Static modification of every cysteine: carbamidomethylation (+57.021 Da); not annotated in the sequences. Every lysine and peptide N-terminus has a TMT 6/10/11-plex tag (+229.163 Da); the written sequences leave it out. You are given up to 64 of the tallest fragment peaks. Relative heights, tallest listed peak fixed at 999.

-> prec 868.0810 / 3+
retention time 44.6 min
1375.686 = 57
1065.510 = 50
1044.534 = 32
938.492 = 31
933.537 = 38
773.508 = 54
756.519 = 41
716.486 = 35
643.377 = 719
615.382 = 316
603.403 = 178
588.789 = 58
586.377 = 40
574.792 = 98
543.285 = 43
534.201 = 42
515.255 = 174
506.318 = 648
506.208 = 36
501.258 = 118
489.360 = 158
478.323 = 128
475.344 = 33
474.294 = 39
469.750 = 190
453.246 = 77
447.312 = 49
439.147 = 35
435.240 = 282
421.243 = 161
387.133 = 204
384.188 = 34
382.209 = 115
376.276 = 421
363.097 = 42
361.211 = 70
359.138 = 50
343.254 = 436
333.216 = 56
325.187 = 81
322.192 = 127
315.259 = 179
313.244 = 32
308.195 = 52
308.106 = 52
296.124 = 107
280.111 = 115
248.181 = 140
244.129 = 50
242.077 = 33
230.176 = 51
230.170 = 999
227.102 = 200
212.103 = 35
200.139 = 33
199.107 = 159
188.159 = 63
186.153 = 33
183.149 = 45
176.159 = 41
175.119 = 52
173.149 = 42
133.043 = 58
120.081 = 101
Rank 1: LYHPECFMCSDCGLNLK (confidence 0.99)
Chemical formula: C107[13C]8H178N26[15N]2O32S4 | Calculated monoisotopic mass: 2601.2254 Da | Precursor mass error: -1.6 ppm | Matched intensity: 73% | Backbone bonds with an ion: 12 of 16 | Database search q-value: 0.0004
Fragment ions: 120.081 immonium F, 133.043 immonium C(cam), 199.107 internal-PE-CO, 227.102 internal-PE, 230.170 whole tag, 280.111 internal-CF-CO, 308.106 internal-CF, 315.259 a1, 322.192 b3++, 343.254 b1, 363.097 internal-CSD, 376.276 y1, 387.133 internal-PEC, 435.240 b5++, 439.147 internal-CFM, 478.323 a2, 489.360 y2, 506.318 b2, 515.255 b6++, 534.201 internal-PECF, 586.377 y3-NH3, 588.789 b7++, 603.403 y3, 615.382 a3, 643.377 b3, 716.486 y4, 773.508 y5, 933.537 y6

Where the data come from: The sample under study is from Rattus norvegicus. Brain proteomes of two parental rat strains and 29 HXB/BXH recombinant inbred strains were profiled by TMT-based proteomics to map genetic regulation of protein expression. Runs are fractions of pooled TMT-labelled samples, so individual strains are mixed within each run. The sample: material: whole brain. Protease for the digest: trypsin. Instrument used: Orbitrap Fusion. Fragmentation used: HCD.